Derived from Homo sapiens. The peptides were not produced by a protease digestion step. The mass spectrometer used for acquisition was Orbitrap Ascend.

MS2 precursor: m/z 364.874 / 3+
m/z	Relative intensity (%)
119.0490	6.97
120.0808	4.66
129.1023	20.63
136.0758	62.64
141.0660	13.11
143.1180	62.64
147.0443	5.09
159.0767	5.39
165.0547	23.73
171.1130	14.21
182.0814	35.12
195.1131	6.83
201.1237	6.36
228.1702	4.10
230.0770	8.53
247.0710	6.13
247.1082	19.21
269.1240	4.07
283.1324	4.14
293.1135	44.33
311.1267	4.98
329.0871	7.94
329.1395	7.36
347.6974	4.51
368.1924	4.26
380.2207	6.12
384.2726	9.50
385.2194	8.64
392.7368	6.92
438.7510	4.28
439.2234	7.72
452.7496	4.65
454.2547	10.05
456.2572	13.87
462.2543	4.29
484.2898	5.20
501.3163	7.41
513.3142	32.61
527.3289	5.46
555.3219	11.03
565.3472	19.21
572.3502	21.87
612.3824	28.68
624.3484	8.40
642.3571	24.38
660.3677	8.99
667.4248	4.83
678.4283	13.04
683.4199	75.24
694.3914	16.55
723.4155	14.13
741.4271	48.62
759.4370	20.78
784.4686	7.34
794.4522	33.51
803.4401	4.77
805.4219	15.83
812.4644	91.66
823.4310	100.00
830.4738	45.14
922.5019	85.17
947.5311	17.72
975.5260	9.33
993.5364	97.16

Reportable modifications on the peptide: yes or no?
The answer is no.

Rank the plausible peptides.
VAVERVKEY - confident

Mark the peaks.
136.0758 Y immonium; 143.1180 a2; 171.1130 b2; 182.0814 y1; 228.1702 internal-VK; 293.1135 y2-H2O; 311.1267 y2; 347.6974 y5(2+); 384.2726 internal-RVK; 385.2194 internal-VER; 439.2234 y3; 452.7496 y7-H2O(2+); 456.2572 internal-AVER; 484.2898 internal-VERV; 513.3142 internal-ERVK; 527.3289 a5; 555.3219 b5; 694.3914 y5; 805.4219 y6-H2O; 823.4310 y6; 922.5019 y7; 975.5260 y8-H2O; 993.5364 y8

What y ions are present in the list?
y1, y2, y3, y5, y6, y7 and y8.

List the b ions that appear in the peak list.
b2 and b5.